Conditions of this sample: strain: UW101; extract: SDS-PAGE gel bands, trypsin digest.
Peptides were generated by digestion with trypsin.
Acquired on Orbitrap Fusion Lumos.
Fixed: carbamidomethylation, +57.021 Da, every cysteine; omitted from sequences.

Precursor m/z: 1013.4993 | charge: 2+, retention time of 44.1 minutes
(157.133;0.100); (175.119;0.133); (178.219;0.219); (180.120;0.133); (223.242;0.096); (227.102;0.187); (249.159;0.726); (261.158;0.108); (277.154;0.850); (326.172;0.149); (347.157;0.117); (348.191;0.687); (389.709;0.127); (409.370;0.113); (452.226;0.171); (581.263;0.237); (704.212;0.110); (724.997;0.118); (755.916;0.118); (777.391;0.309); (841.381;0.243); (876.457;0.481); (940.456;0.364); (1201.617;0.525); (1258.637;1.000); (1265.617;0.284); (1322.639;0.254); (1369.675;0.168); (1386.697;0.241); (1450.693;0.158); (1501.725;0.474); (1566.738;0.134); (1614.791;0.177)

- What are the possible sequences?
  * YLAIDQGPEVVM[Oxidation]IENYR, secure, 99%

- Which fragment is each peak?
  y1	175.12
internal PE	227.10
a2	249.16
b2	277.15
internal PEV	326.17
b3	348.19
y3	452.23
y4	581.26
y6-CH4SO	777.39
y6	841.38
y7-CH4SO	876.46
y7	940.46
y10-CH4SO	1201.62
y11-CH4SO	1258.64
y10	1265.62
y11	1322.64
y12-CH4SO	1386.70
y12	1450.69
y13-CH4SO	1501.73

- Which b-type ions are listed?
  b2 and b3.